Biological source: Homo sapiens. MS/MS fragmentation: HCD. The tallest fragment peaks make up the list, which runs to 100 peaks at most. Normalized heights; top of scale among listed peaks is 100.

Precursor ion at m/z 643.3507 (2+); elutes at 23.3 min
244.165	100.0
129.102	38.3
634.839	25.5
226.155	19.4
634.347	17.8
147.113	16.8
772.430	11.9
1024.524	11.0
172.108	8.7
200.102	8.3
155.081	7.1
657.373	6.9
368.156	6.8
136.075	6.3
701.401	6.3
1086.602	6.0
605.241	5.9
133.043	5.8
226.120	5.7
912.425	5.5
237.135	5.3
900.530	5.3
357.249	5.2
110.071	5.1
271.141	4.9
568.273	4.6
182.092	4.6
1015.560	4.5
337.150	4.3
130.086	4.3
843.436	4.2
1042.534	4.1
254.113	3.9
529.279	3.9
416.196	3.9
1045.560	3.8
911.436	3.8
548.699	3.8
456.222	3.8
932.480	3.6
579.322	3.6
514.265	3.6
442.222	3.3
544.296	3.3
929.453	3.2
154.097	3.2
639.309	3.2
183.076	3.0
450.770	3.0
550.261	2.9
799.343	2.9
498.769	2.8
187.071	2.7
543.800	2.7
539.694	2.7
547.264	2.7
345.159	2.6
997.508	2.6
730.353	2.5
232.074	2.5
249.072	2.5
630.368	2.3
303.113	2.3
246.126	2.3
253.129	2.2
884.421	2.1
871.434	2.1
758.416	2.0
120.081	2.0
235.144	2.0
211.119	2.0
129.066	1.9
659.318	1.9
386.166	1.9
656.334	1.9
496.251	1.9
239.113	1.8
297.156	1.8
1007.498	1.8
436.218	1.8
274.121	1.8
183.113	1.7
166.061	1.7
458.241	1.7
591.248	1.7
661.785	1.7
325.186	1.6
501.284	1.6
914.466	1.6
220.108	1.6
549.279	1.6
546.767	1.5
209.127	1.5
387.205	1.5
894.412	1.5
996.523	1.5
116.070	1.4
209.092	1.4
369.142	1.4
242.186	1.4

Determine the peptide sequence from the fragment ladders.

From precursor m/z 643.3507 and charge 2+, the neutral mass comes to 1284.687 Da.

y series, read from the C-terminus, beginning at water plus a proton (19.018):
y1 147.113: +128.095 = K
y2 244.165: +97.052 = P
y3 357.249: +113.084 = L/I
y5 630.368: +273.119 = tentatively C(+57.02) + L/I, or S + W, order unknown
y6 701.401: +71.033 = A
y7 772.430: +71.029 = A
y8 900.530: +128.100 = K
y9 1015.560: +115.030 = D
y10 1086.602: +71.042 = A
From the end of the y ladder to the whole peptide (MH+): 199.09 = tentatively A + Q, order unknown

b ions: N-terminus first, starting mass one proton (1.007):
b2 200.102: +199.095 = tentatively A + Q, order unknown
b3 271.141: +71.039 = A
b4 386.166: +115.025 = D
b5 514.265: +128.099 = K
b7 656.334: +142.069 = possibly A + A
b9 929.453: +273.119 = tentatively C(+57.02) + L/I, or S + W, order unknown
b10 1042.534: +113.081 = L/I
Step from the last b ion to MH+ less water: 225.15 = tentatively K + P, order unknown

That gives <gap 199.095>ADKAA<gap 273.119>LPK; these steps do not settle the rest. Mass does not tell L from I, so L stands for either.

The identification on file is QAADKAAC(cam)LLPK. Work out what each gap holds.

QA weighs 199.096, for the gap of 199.095.
C(cam)L weighs 273.115, for the gap of 273.119.
The peptide's calculated mass is 1284.686 Da.

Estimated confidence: 0.99
Peaks accounted for:
mz,ion
244.165,y2
129.102,y1-H2O
634.839,parent-NH3++
226.155,y2-H2O
634.347,parent-H2O++
147.113,y1
772.430,y7
1024.524,b10-H2O
172.108,a2
200.102,b2
368.156,b4-H2O
701.401,y6
1086.602,y10
133.043,imm C(cam)
912.425,b9-NH3
900.530,y8
357.249,y3
271.141,b3
568.273,b6-NH3
182.092,b2-H2O
1015.560,y9
130.086,y1-NH3
1042.534,b10
254.113,b3-NH3
416.196,internal AAC(cam)L
911.436,b9-H2O
456.222,b9-H2O++
579.322,y11++
514.265,b5
929.453,b9
639.309,b7-NH3
183.076,b2-NH3
450.770,y8++
799.343,b8-NH3
187.071,internal AD
543.800,y10++
345.159,internal AC(cam)L
232.074,internal AC(cam)
630.368,y5
303.113,internal AAC(cam)
246.126,internal C(cam)L-CO
253.129,b3-H2O
386.166,b4
656.334,b7
496.251,b5-H2O
274.121,internal C(cam)L
458.241,internal AC(cam)LL
387.205,internal C(cam)LL
369.142,b4-NH3